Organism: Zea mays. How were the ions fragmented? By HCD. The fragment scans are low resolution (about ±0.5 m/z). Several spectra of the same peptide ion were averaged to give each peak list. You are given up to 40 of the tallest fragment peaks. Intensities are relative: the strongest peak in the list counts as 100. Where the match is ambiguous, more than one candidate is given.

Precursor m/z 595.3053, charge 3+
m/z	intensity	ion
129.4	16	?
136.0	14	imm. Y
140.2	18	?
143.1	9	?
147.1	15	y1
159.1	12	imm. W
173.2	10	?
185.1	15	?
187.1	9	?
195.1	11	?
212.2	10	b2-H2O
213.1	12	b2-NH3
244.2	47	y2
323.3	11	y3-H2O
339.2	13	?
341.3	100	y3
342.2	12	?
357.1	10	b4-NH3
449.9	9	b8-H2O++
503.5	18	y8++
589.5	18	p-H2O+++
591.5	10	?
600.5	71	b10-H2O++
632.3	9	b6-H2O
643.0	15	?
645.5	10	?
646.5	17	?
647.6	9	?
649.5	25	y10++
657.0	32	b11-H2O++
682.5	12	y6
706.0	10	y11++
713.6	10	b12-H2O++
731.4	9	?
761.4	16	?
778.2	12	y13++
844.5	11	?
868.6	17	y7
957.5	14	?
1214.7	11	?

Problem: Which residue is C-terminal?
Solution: Residue: lysine (K).

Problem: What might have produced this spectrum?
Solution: QTGSIYEHWDILPPK 0.99

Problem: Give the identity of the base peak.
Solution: m/z: 341.3 | Ion: y3 | Description: the last 3 residues (PPK), charge 1+

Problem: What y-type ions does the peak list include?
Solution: y1, y2, y3, y6, y7, y8, y10, y11 and y13.

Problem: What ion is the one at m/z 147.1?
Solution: The signal at m/z 147.1 corresponds to y1, namely the last residue (K), charge 1+.